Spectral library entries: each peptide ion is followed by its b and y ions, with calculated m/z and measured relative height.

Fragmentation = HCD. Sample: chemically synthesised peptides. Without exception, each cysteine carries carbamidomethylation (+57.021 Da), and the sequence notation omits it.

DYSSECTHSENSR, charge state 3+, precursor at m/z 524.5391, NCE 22
175.119	1	y1
262.151	1	y2
279.098	12	b2
365.167	1	y6++
366.130	2	b3
376.194	1	y3
415.691	1	y7++
453.162	1	b4
495.707	3	y8++
505.237	1	y4
560.228	5	y9++
592.269	1	y5
603.744	20	y10++
647.260	100	y11++
728.792	1	y12++
729.327	1	y6
830.375	1	y7
990.406	1	y8

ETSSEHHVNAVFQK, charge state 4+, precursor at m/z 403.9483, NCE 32
147.113	27	y1
211.624	8	y3++
261.158	3	y4++
275.171	18	y2
403.232	6	y7++
422.240	100	y3
454.199	2	b8++
461.565	5	y12+++
471.761	3	y8++
511.220	13	b9++
521.308	11	y4
540.291	7	y9++
546.739	5	b10++
592.345	8	y5
648.328	3	y11++
691.844	2	y12++
706.388	8	y6
805.457	2	y7
942.516	4	y8

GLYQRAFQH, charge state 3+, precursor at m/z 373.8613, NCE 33
156.077	100	y1
171.113	6	b2
284.135	2	y2
329.675	1	y5++
393.704	5	y6++
431.204	5	y3
475.236	15	y7++
502.241	5	y4
658.342	4	y5
786.401	5	y6